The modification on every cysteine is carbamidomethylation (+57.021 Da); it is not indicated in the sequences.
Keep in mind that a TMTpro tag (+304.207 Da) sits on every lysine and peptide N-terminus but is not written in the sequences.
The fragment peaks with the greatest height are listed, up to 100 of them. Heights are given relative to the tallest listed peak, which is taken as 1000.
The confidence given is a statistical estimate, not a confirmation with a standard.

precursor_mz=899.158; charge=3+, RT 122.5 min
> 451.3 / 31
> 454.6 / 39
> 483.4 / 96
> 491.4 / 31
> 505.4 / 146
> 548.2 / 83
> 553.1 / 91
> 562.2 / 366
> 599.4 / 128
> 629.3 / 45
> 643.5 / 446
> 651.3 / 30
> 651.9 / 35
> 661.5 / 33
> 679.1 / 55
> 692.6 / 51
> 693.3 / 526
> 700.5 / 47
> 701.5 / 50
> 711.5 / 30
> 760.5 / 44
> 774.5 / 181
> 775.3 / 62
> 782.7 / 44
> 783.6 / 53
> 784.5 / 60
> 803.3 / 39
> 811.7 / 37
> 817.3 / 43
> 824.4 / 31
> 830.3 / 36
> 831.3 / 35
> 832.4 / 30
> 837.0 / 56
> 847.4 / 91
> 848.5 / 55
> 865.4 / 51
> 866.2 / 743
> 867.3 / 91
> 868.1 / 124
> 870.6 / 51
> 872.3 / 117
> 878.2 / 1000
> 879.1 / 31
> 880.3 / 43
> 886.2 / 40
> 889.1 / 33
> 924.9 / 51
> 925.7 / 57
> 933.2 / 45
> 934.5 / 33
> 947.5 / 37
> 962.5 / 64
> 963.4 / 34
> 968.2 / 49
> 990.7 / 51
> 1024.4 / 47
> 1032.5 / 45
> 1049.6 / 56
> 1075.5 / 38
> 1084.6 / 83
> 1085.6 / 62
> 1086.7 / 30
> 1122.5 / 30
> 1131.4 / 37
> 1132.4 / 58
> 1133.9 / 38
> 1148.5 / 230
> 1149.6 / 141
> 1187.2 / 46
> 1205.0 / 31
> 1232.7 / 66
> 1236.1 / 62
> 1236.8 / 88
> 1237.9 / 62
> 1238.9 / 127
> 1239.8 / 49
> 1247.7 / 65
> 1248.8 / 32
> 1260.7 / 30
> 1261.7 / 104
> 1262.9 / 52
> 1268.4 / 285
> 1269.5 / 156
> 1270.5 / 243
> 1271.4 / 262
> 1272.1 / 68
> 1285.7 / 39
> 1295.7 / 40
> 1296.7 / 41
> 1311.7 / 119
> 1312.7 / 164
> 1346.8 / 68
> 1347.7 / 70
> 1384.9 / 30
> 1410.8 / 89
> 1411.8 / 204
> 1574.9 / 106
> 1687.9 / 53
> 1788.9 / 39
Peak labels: 599.4 [y5], 700.5 [y6 +T], 847.4 [y7 +M(+15.99)], 962.5 [y8 +D], 1148.5 [y10 +GE], 1311.7 [y11 +Y], 1410.8 [y12 +V], 505.4 [b4²⁺], 562.2 [b5²⁺ +L], 1285.7 [b6 +Y], 643.5 [b6²⁺], 1384.9 [b7 +V], 693.3 [b7²⁺], 774.5 [b8²⁺ +Y], 553.1 [b5-H2O²⁺], 848.5 [y7+i], 963.4 [y8+i], 1149.6 [y10+i]
Match: KGNTLYVYGEDM(+15.99)TPTLLR (very strong)
Calculated monoisotopic mass: 2694.4548 Da; Share of listed intensity explained: 29%; Backbone bonds with an ion: 9 of 17; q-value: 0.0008; Species: Homo sapiens; Precursor neutral mass: 2694.452 Da

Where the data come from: Sample species: Homo sapiens. Recorded for this sample: strain: HEK293T; material: cell lysate, soluble fraction after heating; treatment: thermal gradient 42-62 °C (PISA); fraction: 2. The proteins underwent trypsin digestion. Instrument: Orbitrap Eclipse; fragmentation: CID. Fragments were measured at unit resolution, so match them within 0.5 m/z.